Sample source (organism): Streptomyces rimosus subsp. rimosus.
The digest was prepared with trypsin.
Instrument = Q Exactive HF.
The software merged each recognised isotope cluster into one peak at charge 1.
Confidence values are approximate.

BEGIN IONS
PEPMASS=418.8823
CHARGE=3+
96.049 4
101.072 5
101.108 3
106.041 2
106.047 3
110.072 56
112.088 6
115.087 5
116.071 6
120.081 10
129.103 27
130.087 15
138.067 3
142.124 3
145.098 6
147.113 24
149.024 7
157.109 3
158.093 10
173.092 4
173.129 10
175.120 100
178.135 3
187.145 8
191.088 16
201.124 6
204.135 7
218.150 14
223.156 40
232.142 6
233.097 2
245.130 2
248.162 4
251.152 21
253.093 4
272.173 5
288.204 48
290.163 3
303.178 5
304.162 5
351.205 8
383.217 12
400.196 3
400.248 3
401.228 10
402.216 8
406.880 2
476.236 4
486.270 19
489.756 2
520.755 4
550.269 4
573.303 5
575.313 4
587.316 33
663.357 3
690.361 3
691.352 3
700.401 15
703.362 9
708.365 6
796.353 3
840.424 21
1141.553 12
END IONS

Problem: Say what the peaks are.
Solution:
| m/z | ion |
|---|---|
| 101.07 | immonium Q |
| 101.11 | immonium K |
| 110.07 | immonium H |
| 129.10 | y_1-H2O |
| 130.09 | y_1-NH3 |
| 147.11 | y_1 |
| 187.15 | a_2 |
| 201.12 | y_2-NH3 |
| 218.15 | y_2 |
| 476.24 | y_8-H2O++ |
| 520.76 | y_9++ |
| 703.36 | y_6 |
| 796.35 | b_7 |
| 840.42 | y_7 |
| 1141.55 | y_10 |

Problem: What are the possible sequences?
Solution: ITAEHDELQAK, 99%

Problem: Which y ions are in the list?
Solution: y1, y2, y6, y7, y9 and y10.

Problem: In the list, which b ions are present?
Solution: b7.